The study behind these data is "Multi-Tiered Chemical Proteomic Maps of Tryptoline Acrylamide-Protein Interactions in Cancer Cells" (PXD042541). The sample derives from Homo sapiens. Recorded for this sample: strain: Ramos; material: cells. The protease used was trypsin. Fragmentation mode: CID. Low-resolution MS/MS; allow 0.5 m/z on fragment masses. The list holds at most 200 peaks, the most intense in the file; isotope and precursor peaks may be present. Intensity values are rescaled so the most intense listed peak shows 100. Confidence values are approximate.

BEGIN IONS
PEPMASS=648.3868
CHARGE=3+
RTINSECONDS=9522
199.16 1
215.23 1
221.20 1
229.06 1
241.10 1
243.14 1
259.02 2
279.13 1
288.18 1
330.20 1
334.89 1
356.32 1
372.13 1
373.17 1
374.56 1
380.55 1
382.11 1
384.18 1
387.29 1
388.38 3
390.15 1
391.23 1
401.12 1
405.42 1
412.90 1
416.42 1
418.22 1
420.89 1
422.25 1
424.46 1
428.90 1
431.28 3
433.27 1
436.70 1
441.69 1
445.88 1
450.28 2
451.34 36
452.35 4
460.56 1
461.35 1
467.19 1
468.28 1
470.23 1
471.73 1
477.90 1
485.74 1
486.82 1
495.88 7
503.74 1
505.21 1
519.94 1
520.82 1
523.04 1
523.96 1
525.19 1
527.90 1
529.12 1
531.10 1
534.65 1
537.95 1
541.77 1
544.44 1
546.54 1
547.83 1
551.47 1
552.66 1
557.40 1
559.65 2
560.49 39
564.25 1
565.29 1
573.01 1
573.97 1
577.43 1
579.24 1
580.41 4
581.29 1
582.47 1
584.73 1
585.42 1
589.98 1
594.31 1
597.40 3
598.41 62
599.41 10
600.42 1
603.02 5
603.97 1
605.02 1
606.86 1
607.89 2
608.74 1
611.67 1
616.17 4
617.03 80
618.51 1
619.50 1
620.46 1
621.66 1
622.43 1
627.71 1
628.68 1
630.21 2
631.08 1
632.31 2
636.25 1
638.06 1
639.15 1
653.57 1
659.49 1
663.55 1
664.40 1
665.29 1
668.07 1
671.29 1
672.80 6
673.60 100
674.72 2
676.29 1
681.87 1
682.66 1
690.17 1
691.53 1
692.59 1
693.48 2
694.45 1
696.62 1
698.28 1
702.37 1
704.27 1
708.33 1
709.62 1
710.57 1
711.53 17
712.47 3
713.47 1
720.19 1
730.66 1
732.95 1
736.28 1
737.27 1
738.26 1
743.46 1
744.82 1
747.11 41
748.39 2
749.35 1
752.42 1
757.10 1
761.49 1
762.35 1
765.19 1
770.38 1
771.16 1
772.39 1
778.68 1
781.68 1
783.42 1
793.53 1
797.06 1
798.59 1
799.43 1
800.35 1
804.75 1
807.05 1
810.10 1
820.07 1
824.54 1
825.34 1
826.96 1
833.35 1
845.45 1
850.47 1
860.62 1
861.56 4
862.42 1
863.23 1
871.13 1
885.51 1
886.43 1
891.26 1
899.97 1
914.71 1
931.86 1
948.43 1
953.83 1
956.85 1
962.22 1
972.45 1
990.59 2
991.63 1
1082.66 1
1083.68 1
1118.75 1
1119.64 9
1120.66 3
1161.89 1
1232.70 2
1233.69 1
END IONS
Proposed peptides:
* [TMTpro]-LDNTLEEIIFK[TMTpro]	0.99
Theoretical neutral mass: 1942.1272 Da
Intensity explained: 80%
Taxon: Homo sapiens
Neutral mass: 1942.139 Da
Stretches of unproven order: L1-L5
Peaks accounted for: y1 (451.34), y2 (598.41), y3 (711.53), b5 (861.56), b5^2 (431.28), b6^2 (495.88), b7 (1119.64), b7^2 (560.49), b8^2 (617.03), b9^2 (673.60), b10^2 (747.11), y2-H2O (580.41), y3-H2O (693.48), b8-H2O^2 (607.89), y1 isotope (452.35), y2-H2O isotope (581.29), y2 isotope (599.41), y3-H2O isotope (694.45), y3 isotope (712.47), b5 isotope (862.42), b7 isotope (1120.66)